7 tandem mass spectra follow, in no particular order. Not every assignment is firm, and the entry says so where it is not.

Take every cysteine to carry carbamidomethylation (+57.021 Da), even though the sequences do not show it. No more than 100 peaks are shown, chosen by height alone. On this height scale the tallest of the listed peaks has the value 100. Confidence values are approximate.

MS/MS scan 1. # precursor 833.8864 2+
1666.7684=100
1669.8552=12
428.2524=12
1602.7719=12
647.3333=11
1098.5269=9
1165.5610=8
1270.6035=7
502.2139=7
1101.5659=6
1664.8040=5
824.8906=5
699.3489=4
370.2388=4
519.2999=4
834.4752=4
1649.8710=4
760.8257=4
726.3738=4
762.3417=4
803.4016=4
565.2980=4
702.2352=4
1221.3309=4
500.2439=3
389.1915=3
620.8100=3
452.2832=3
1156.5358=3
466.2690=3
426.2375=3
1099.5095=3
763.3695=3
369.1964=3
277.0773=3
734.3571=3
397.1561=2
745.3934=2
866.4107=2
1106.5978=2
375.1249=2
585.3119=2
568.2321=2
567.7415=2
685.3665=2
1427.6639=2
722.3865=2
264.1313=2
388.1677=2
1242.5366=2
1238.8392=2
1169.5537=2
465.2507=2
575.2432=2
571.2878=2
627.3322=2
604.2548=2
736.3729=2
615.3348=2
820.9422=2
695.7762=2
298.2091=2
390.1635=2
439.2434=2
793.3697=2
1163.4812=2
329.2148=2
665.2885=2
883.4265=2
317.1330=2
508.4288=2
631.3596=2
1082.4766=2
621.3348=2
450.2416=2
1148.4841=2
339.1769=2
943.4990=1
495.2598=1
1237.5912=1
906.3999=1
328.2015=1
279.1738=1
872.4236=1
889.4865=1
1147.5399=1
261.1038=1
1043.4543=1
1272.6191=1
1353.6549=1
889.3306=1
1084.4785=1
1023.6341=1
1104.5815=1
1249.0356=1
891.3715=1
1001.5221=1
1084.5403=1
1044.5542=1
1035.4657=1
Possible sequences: {"DEEKM(+15.99)EIQEMQLK": "45%", "DEEKM(+15.99)ELQEMQLK": "45%"}
Measured neutral mass: 1665.758 Da
Fragment matches, assuming the first:
m/z 1666.77: parent
m/z 647.33: y10(2+)
m/z 1165.56: y9
m/z 502.21: b4
m/z 1101.57: y9-CH4SO
m/z 824.89: parent-H2O(2+)
m/z 519.30: y4
m/z 760.83: b12(2+)
m/z 615.33: y10-CH4SO(2+)
m/z 695.78: b11-NH3(2+)
m/z 1148.48: b9
m/z 889.49: y7
m/z 1147.54: y9-H2O
m/z 1084.48: b9-CH4SO
m/z 891.37: b7

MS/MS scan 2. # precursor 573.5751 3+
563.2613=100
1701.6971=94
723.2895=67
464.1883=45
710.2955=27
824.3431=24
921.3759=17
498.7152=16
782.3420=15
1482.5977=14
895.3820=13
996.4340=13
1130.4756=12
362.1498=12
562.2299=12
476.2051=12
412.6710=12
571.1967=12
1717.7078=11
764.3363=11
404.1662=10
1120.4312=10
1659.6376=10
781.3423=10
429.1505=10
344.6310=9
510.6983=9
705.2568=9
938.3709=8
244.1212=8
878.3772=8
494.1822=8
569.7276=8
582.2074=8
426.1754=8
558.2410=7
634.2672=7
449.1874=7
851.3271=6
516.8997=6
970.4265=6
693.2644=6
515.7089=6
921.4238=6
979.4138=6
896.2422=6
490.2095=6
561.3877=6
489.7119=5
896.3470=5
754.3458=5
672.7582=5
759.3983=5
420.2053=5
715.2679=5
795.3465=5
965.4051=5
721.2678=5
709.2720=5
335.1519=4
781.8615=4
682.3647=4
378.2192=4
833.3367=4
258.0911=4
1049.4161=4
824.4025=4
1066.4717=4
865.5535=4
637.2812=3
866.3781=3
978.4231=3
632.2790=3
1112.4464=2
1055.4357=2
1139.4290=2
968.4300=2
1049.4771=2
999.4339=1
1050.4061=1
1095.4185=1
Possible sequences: {"TETFEDEGAENSFSR": "60%"}
Measured neutral mass: 1717.703 Da
Fragment matches:
m/z 723.29: b6
m/z 498.72: y9(2+)
m/z 996.43: y9
m/z 979.41: y9-NH3
m/z 490.21: y9-NH3(2+)
m/z 489.71: y9-H2O(2+)
m/z 978.42: y9-H2O

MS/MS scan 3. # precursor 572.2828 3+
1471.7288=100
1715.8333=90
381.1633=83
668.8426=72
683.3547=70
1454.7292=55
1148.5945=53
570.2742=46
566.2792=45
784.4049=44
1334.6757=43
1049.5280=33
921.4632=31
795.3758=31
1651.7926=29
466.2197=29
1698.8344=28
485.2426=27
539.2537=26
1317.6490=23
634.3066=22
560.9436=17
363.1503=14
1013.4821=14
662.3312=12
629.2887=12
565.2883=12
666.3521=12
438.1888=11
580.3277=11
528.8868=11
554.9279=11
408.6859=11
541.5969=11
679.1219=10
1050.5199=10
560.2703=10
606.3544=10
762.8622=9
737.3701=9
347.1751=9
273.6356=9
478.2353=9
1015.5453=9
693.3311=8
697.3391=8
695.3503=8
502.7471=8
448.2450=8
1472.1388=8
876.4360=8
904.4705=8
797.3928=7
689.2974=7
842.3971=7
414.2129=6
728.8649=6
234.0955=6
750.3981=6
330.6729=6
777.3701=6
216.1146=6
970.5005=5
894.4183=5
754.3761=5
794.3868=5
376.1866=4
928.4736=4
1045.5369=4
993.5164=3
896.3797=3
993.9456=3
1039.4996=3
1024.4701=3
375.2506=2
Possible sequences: {"GWHWVGAHTLGHNSR": "99%"}
Precursor mass error: +1.7 ppm; Bond coverage: 9 of 14; Species: Homo sapiens; Measured neutral mass: 1713.827 Da; Stretches of unproven order: G1-W2, G6-A7, G11-H12, N13-R15
Fragment matches:
m/z 1471.73: y13
m/z 381.16: b3
m/z 683.35: y6
m/z 1454.73: y13-NH3
m/z 1148.59: y11
m/z 570.27: y5
m/z 566.28: parent-H2O(3+)
m/z 784.40: y7
m/z 1334.68: y12
m/z 1049.53: y10
m/z 921.46: y8
m/z 466.22: b8(2+)
m/z 1317.65: y12-NH3
m/z 363.15: b3-H2O
m/z 414.21: internal WVGA
m/z 216.11: a2
m/z 794.39: b7
m/z 376.19: y3

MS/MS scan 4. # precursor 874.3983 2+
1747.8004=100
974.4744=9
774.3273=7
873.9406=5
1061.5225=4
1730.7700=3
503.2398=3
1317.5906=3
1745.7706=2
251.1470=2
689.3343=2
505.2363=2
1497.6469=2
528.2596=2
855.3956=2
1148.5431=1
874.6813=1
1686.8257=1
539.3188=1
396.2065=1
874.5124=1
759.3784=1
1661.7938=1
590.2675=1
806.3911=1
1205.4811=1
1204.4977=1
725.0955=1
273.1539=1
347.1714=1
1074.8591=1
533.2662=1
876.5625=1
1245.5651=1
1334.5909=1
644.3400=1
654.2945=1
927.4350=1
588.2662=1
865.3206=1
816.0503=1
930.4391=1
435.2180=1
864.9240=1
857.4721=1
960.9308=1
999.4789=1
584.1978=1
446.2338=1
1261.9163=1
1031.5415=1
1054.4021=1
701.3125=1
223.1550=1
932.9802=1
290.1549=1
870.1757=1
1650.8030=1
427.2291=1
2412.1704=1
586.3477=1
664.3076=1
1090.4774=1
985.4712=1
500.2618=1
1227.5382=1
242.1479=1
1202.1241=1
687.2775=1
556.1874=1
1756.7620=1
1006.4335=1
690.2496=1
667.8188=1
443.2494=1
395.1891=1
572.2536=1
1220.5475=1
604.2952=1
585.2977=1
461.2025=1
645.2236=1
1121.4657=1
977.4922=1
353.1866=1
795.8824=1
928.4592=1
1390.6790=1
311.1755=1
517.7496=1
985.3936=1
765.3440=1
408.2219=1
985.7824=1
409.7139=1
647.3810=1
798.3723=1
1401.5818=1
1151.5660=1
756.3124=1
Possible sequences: {"HIYNMDPSTSVPCAR": "90%"}
Precursor mass error: +0.2 ppm; Bond coverage: 6 of 14; Species: Homo sapiens; Measured neutral mass: 1746.782 Da; Stretches of unproven order: H1-I2, M5-D6, P7-T9, S10-V11, P12-R15
Fragment matches:
m/z 1747.80: parent
m/z 974.47: y9
m/z 774.33: b6
m/z 503.24: y4
m/z 251.15: b2
m/z 689.33: y6
m/z 1497.65: y13
m/z 528.26: b4
m/z 396.21: b3-H2O
m/z 1245.57: b11
m/z 1334.59: y12
m/z 223.16: a2
m/z 500.26: a4
m/z 1227.54: b11-H2O
m/z 1220.55: y11
m/z 756.31: b6-H2O

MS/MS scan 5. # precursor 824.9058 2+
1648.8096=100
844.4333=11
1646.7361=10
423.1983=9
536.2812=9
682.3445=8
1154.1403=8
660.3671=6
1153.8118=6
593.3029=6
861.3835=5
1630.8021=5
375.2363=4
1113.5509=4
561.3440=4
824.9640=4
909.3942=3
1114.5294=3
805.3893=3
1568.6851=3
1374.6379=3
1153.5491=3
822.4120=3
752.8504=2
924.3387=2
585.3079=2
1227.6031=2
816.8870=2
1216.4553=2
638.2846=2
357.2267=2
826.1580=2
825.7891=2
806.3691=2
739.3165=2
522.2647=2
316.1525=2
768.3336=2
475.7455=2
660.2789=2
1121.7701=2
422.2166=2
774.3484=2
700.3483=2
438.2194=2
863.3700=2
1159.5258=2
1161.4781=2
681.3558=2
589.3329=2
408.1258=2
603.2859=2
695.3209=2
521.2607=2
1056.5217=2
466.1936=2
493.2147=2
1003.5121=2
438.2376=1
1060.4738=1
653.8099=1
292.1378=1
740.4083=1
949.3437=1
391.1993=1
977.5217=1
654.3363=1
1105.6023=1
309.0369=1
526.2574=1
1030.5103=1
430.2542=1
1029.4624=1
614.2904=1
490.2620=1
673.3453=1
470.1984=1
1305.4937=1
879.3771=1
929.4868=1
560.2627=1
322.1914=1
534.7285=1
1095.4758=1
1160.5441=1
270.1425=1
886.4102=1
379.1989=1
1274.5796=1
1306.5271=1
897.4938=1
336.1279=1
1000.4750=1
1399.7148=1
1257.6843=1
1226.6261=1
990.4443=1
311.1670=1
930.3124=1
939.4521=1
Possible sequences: {"KFVDVAQSTYDYGR": "90%"}
Precursor mass error: +4.7 ppm; Bond coverage: 6 of 13; Species: Homo sapiens; Measured neutral mass: 1647.797 Da; Stretches of unproven order: K1-V3, T9-R14
Fragment matches:
m/z 660.37: b6
m/z 861.38: y7
m/z 375.24: b3
m/z 561.34: a5
m/z 357.23: b3-H2O
m/z 774.35: y6
m/z 1159.53: y10
m/z 589.33: b5
m/z 438.24: b8(2+)
m/z 1060.47: y9
m/z 490.26: b4
m/z 1274.58: y11

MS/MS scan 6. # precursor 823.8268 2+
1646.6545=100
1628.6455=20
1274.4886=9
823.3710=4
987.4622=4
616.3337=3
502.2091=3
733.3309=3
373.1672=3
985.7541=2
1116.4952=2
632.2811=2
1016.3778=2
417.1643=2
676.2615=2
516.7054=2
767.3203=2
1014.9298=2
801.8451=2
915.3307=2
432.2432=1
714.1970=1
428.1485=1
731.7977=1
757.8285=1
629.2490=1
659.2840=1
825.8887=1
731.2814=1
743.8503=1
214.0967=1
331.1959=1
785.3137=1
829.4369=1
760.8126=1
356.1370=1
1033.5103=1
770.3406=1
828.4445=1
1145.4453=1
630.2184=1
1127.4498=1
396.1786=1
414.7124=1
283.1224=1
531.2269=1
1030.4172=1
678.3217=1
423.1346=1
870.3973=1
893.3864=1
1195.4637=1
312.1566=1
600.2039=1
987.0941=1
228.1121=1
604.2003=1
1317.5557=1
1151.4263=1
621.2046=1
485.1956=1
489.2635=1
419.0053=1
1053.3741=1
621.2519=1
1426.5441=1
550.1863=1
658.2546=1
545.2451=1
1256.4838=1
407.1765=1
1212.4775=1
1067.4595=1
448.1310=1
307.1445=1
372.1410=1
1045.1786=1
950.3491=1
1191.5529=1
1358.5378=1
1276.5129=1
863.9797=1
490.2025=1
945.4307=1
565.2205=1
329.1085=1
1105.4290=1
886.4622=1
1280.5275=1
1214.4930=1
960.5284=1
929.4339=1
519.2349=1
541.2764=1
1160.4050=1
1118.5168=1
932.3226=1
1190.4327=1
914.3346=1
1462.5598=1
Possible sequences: {"WWEDCHTSHTCK": "90%"}
Precursor mass error: -0.7 ppm; Bond coverage: 8 of 11; Species: Homo sapiens; Measured neutral mass: 1645.639 Da; Stretches of unproven order: H9-T10, C11-K12
Fragment matches:
m/z 1646.65: parent
m/z 1274.49: y10
m/z 502.21: b3
m/z 733.33: y6
m/z 373.17: b2
m/z 632.28: y5
m/z 1145.45: y9
m/z 1030.42: y8
m/z 870.40: y7
m/z 545.25: y4
m/z 1256.48: y10-H2O
m/z 307.14: y2
m/z 914.33: b6

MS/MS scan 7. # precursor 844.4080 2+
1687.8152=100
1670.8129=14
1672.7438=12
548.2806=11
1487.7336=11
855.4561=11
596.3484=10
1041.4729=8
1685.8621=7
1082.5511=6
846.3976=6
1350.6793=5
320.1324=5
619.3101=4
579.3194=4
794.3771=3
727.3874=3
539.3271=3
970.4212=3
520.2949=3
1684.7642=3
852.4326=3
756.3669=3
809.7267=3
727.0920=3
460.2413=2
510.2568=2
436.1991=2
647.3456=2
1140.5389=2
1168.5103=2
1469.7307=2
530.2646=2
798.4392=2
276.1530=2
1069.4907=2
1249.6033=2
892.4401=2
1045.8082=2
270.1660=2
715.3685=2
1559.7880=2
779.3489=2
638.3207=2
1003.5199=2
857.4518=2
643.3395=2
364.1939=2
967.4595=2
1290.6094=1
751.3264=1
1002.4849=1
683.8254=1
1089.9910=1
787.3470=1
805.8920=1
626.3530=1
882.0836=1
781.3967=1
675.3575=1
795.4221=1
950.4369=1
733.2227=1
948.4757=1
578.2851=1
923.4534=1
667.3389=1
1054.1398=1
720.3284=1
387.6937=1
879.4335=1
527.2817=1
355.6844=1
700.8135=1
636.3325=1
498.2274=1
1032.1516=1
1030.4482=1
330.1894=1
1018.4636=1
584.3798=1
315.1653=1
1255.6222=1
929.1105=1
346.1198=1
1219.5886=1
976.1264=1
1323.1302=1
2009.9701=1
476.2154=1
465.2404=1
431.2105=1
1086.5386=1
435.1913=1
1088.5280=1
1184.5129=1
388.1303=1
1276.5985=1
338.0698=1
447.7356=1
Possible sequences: {"EAHPLVASVCNAYEK": "99%"}
Precursor mass error: -1.2 ppm; Bond coverage: 9 of 14; Species: Homo sapiens; Measured neutral mass: 1686.801 Da; Stretches of unproven order: E1-A2, S8-N11, E14-K15
Fragment matches:
m/z 1687.82: parent
m/z 548.28: b5
m/z 1487.73: y13
m/z 1041.47: y9
m/z 1350.68: y12
m/z 320.13: b3-H2O
m/z 970.42: y8
m/z 510.26: y4
m/z 647.35: b6
m/z 1140.54: y10
m/z 1469.73: y13-H2O
m/z 530.26: b5-H2O
m/z 276.15: y2
m/z 1249.60: b12
m/z 667.34: y12-NH3(2+)
m/z 435.19: b4

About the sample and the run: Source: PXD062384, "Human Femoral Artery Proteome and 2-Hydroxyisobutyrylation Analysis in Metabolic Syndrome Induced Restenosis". Source organism: Homo sapiens. The study examines how metabolic syndrome relates to restenosis after stenting in peripheral arterial disease, profiling the proteome and lysine 2-hydroxyisobutyrylation (Khib) in human femoral artery tissue. Whole-proteome and Khib-modified peptide analyses were performed on restenotic vessels from patients with and without metabolic syndrome. Proteins were subjected to digestion with trypsin. MS used: timsTOF Pro. Charge deconvolution was applied to those fragments whose charge was readable.